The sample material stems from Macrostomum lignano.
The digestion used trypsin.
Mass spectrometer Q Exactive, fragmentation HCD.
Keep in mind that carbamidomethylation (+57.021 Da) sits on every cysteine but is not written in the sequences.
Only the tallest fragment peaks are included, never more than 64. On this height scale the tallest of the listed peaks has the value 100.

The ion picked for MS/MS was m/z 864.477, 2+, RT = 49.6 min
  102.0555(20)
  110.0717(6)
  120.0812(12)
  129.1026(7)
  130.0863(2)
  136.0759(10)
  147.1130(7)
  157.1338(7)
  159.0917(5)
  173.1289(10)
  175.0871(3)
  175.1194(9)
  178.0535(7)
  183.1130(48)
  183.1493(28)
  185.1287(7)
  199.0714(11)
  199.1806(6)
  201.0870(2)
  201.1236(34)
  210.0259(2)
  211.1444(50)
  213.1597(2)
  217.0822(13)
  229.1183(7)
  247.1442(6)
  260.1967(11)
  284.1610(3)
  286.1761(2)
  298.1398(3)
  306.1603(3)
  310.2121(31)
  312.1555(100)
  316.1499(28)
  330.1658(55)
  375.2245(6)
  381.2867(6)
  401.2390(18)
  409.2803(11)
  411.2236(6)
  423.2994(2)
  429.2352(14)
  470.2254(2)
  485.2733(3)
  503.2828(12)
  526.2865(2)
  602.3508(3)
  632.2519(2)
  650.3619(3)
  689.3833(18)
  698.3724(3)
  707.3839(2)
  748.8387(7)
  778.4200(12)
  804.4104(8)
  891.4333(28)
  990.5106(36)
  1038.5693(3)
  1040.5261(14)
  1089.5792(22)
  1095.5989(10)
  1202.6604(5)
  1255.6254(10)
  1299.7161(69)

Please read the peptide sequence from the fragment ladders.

The uncharged mass of the precursor at m/z 864.477 (2+) is 1726.939 Da.

From the C-terminus, the y series, with water plus one proton (19.018) as its origin:
y1 147.1130: +128.0952 = K
y2 260.1967: +113.0837 = L/I
y3 375.2245: +115.0278 = D
y4 503.2828: +128.0583 = Q
y5 602.3508: +99.0680 = V
y6 689.3833: +87.0325 = S
y7 804.4104: +115.0271 = D
y9 990.5106: +186.1002 = maybe S + V; order not shown
y10 1089.5792: +99.0686 = V
y11 1202.6604: +113.0812 = L/I
y12 1299.7161: +97.0557 = P
Subtract the last y ion from the whole peptide (MH+): 428.23 = a stretch that the mass alone does not identify

b ions: N-terminus first, starting mass one proton (1.007):
b2 201.1236: +200.1163 = maybe L/I + S, or T + V; order not shown
b3 330.1658: +129.0422 = E
b4 429.2352: +99.0694 = V
b5 526.2865: +97.0513 = P

What the steps support is [200.1163]EVPLV[186.1002]DSVQDLK; they leave the rest open. Mass does not tell L from I, so L stands for either.

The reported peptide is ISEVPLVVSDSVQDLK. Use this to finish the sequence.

- IS: calculated 200.116, observed 200.1163
- VS: calculated 186.100, observed 186.1002
The whole peptide comes to 1726.935 Da, against 1726.939 measured.

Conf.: firm, 99%
Ion assignments: 147.11 y1, 260.20 y2, 375.22 y3, 503.28 y4, 602.35 y5, 689.38 y6, 804.41 y7, 990.51 y9, 1089.58 y10, 1202.66 y11, 1299.72 y12, 650.36 y12++, 201.12 b2, 330.17 b3, 429.24 b4, 526.29 b5, 129.10 y1-H2O, 130.09 y1-NH3, 485.27 y4-H2O, 183.11 b2-H2O, 312.16 b3-H2O, 411.22 b4-H2O, 173.13 a2, 401.24 a4, 183.15 internal PL-CO, 199.07 internal SE-H2O, 211.14 internal PL, 213.16 internal LV, 217.08 internal SE, 229.12 internal EV, 286.18 internal VVS, 298.14 internal SEV-H2O, 310.21 internal VPL, 316.15 internal SEV, 409.28 internal VPLV, 102.06 imm. E